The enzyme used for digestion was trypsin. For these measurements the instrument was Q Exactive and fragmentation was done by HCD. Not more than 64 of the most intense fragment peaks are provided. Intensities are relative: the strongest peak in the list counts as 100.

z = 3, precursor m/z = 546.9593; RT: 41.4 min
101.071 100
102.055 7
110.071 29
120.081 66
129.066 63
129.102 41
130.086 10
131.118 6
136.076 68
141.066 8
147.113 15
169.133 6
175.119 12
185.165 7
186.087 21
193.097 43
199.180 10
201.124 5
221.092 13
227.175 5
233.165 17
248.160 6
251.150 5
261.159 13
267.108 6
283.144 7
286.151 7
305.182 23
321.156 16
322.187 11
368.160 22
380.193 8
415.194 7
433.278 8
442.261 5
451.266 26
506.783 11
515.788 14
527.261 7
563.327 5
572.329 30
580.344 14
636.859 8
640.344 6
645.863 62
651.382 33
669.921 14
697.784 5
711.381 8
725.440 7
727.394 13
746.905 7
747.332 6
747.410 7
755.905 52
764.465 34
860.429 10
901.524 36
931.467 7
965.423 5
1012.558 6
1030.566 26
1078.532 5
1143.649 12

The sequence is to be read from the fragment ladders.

Taking the precursor at m/z 546.9593 with its charge of 3+, we get a neutral mass of 1637.856 Da.

y ladder, starting at 19.018 for water plus a proton, read from the C-terminus:
y1 147.113: +128.095 = K
y2 248.160: +101.047 = T
y3 305.182: +57.022 = G
y4 433.278: +128.096 = K
y5 580.344: +147.066 = F
y6 651.382: +71.038 = A
y7 764.465: +113.083 = L/I
y8 901.524: +137.059 = H
y9 1030.566: +129.042 = E
y10 1143.649: +113.083 = L/I
From: last y ion; to: whole peptide (MH+); difference: 495.21 = a stretch of undetermined residues

b ions in order from the N-terminus, measured from a proton (1.007):
b? 129.066: +128.059 = maybe Q, or A + G; order not shown
b? 186.087: +57.021 = G

Across the two ladders, b 186.087 to the complement of y 1143.649: 310.13 = maybe F + Y; order not shown

Together the steps give [128.059 Da]G[310.13 Da]LEHLAFKGTK, with each open stretch written as its mass. Mass does not tell L from I, so L stands for either.

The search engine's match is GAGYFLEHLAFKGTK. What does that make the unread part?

128.059: GA, 128.059 by calculation
310.13: YF, 310.132 by calculation
Its calculated mass is 1637.857 Da, and the precursor gives 1637.856.

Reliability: 99%
Annotation: {"a(2)": 101.071, "immonium E": 102.055, "immonium H": 110.071, "immonium F": 120.081, "b(2)": 129.066, "y(1)-H2O": 129.102, "y(1)-NH3": 130.086, "immonium Y": 136.076, "y(1)": 147.113, "b(3)": 186.087, "int GY-CO": 193.097, "int GY": 221.092, "int FL-CO": 233.165, "y(2)": 248.160, "int HL": 251.150, "int FL": 261.159, "int EH": 267.108, "y(3)": 305.182, "int HLA": 322.187, "int GYF": 368.160, "int LEH": 380.193, "y(4)": 433.278, "y(8)-H2O++": 442.261, "y(8)++": 451.266, "y(9)-H2O++": 506.783, "y(9)++": 515.788, "int FLEH": 527.261, "y(10)++": 572.329, "y(5)": 580.344, "y(11)-H2O++": 636.859, "y(11)++": 645.863, "y(6)": 651.382, "y(12)++": 727.394, "y(13)-H2O++": 746.905, "y(13)-H2O++ isotope": 747.410, "y(13)++": 755.905, "y(7)": 764.465, "y(8)": 901.524, "y(9)-H2O": 1012.558, "y(9)": 1030.566, "y(10)": 1143.649}